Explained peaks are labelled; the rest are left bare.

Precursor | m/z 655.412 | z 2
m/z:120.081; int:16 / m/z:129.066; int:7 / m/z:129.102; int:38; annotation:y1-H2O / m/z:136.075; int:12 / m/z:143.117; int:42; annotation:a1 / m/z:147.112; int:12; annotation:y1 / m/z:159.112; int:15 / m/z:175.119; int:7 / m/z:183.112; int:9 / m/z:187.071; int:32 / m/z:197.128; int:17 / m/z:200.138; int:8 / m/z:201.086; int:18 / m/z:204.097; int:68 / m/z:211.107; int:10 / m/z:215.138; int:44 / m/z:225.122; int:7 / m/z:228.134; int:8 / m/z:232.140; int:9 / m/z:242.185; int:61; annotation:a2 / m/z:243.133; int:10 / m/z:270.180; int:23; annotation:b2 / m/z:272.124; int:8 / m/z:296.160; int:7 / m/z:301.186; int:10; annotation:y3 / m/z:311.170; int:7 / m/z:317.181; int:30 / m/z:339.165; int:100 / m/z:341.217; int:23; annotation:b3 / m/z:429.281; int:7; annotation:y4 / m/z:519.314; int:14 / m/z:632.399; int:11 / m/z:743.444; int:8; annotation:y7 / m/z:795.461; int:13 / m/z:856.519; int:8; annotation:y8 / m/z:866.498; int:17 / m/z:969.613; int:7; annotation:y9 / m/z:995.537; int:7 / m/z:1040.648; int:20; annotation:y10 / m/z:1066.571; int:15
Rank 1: (cam)-LVALITNVKPGK (uncertain)
Measured neutral mass: 1308.809 Da

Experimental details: The sample comes from Arabidopsis thaliana. Sample details: material: anthers; time: flower stage 12-15; extract: immunoprecipitate. Proteolytic enzyme: trypsin. Acquisition details: instrument LTQ, fragmentation HCD.